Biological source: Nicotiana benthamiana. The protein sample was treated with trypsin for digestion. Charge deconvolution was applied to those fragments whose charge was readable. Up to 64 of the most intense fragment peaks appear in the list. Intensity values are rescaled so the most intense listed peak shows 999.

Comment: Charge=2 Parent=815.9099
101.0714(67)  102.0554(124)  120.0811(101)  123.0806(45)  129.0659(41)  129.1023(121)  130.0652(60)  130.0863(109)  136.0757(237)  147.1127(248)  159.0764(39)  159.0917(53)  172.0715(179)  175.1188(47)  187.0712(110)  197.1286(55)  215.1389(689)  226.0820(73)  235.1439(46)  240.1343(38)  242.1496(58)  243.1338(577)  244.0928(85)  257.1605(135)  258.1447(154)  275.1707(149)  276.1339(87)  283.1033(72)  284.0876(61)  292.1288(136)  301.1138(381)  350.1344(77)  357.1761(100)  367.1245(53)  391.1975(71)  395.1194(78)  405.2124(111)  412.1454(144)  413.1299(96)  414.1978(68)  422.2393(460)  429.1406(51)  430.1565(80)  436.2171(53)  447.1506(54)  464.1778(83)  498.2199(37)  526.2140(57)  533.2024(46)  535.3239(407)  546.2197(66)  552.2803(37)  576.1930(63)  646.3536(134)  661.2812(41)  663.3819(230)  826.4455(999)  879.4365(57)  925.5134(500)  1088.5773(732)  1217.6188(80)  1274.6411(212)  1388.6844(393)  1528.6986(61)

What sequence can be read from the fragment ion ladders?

Converting the precursor at m/z 815.9099 (2+) to neutral mass gives 1629.805 Da.

y series read C-terminus first; origin at water plus a proton (19.018):
y1 147.1127: +128.0949 = K
y2 275.1707: +128.0580 = Q
y3 422.2393: +147.0686 = F
y4 535.3239: +113.0846 = L/I
y5 663.3819: +128.0580 = Q
y6 826.4455: +163.0636 = Y
y7 925.5134: +99.0679 = V
y8 1088.5773: +163.0639 = Y
y9 1217.6188: +129.0415 = E
y10 1274.6411: +57.0223 = G
y11 1388.6844: +114.0433 = N
Remainder from the last y ion to MH+: 242.13 = a gap, perhaps E + L/I, or K + N

b ladder as read from the N-terminus, with a proton (1.007) as the base:
b2 243.1338: +242.1265 = a gap, perhaps E + L/I, or K + N
b3 357.1761: +114.0423 = N
b4 414.1978: +57.0217 = G

These singly charged ions give only part of the sequence: [gap 242.1265]NGEYVYQLFQK. Any L could be I.

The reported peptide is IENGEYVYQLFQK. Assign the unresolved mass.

242.1265 Da is IE, whose residues add up to 242.127.
Its calculated mass is 1629.804 Da, and the precursor gives 1629.805.

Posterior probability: 99%
Fragment ions: immonium Q at 101.0714, immonium E at 102.0554, immonium F at 120.0811, y1-H2O at 129.1023, y1-NH3 at 130.0863, immonium Y at 136.0757, y1 at 147.1127, internal GE-CO at 159.0764, internal NG at 172.0715, internal GE at 187.0712, a2 at 215.1389, internal EN-H2O at 226.0820, internal QL at 242.1496, b2 at 243.1338, internal EN at 244.0928, y2-H2O at 257.1605, y2-NH3 at 258.1447, y2 at 275.1707, internal FQ at 276.1339, internal ENG-H2O at 283.1033, internal YQ at 292.1288, internal ENG at 301.1138, internal GEY at 350.1344, b3 at 357.1761, internal VYQ at 391.1975, y3-NH3 at 405.2124, b4 at 414.1978, y3 at 422.2393, internal ENGE at 430.1565, internal NGEY at 464.1778, b5-NH3 at 526.2140, y4 at 535.3239, internal YQLF at 552.2803, y5-NH3 at 646.3536, y5 at 663.3819, y6 at 826.4455, y7 at 925.5134, y8 at 1088.5773, y9 at 1217.6188, y10 at 1274.6411, y11 at 1388.6844